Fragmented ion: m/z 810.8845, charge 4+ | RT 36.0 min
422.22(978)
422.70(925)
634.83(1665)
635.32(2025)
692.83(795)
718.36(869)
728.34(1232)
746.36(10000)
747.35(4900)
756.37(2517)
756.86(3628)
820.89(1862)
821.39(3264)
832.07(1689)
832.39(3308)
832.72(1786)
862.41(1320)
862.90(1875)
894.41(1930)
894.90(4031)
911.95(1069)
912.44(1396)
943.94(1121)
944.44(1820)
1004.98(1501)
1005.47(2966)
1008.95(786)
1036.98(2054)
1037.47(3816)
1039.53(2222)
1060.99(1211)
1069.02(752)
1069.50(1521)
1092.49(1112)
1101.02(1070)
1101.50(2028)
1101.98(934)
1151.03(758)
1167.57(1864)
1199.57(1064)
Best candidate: RPQYSNPPVQGEVM[Oxidation]EGADN[Deamidated]QGAGEQGRPVR
Confidence: 0.40
Other candidates: RPQYSNPPVQGEVM[Oxidation]EGADNQGAGEQ[Deamidated]GRPVR, 0.20; RPQYSNPPVQGEVM[Oxidation]EGADNQ[Deamidated]GAGEQGRPVR, 0.20
Identified fragments, taking the likeliest candidate:
422.22(978) unknown
422.70(925) unknown
634.83(1665) unknown
635.32(2025) y12^2
692.83(795) y13^2
718.36(869) b13-NH3^2
728.34(1232) y14^2
746.36(10000) b6
747.35(4900) unknown
756.37(2517) unknown
756.86(3628) y15^2
820.89(1862) unknown
821.39(3264) y16^2
832.07(1689) unknown
832.39(3308) y24^3
832.72(1786) unknown
862.41(1320) unknown
862.90(1875) y17-CH4SO^2
894.41(1930) unknown
894.90(4031) y17^2
911.95(1069) unknown
912.44(1396) y18-CH4SO^2
943.94(1121) unknown
944.44(1820) y18^2
1004.98(1501) unknown
1005.47(2966) y20-CH4SO^2
1008.95(786) y19^2
1036.98(2054) unknown
1037.47(3816) y20^2
1039.53(2222) b9
1060.99(1211) unknown
1069.02(752) unknown
1069.50(1521) y21-CH4SO^2
1092.49(1112) y21-H2O^2
1101.02(1070) unknown
1101.50(2028) y21^2
1101.98(934) unknown
1151.03(758) y22^2
1167.57(1864) unknown
1199.57(1064) y23^2

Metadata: Taxon: Homo sapiens. Sample details: strain: MDA-MB-231; material: cell lysate; treatment: pull-down with biotin-labelled antisense circNEIL3 junction probe; extract: streptavidin pull-down, gel band ~45 kDa. Peptides were generated by digestion with trypsin. How were the spectra acquired? On Q Exactive, using HCD.